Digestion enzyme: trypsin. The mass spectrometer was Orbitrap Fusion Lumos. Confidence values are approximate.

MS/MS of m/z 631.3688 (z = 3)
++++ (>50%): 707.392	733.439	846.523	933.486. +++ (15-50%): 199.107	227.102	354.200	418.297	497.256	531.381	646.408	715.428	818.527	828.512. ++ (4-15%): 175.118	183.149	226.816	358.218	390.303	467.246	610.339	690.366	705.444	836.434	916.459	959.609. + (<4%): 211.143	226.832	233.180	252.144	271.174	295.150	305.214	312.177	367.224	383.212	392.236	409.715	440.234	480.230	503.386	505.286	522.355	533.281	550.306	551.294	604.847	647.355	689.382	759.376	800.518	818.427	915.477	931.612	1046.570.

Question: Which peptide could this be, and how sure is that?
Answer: (+304.21)-LIDSIIPEPLGGAHR
Confidence: 99%

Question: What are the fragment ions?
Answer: y(1) 175.118, internal IP-CO 183.149, internal PE-CO 199.107, internal IP 211.143, internal PE 227.102, y(2)-NH3 295.150, intact tag 305.214, y(2) 312.177, y(7)++ 354.200, y(3) 383.212, a(1) 390.303, y(8)-H2O++ 409.715, b(1) 418.297, y(4) 440.234, y(9)++ 467.246, y(5)-NH3 480.230, y(5) 497.256, a(2) 503.386, b(2) 531.381, internal PLGGAH 533.281, y(6) 610.339, b(3) 646.408, y(7)-NH3 690.366, a(4) 705.444, y(7) 707.392, b(4)-H2O 715.428, b(4) 733.439, y(8)-H2O 818.427, a(5) 818.527, b(5)-H2O 828.512, y(8) 836.434, b(5) 846.523, y(9)-H2O 915.477, y(9)-NH3 916.459, a(6) 931.612, y(9) 933.486, b(6) 959.609, y(10) 1046.570

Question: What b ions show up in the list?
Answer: b1, b2, b3, b4, b5 and b6.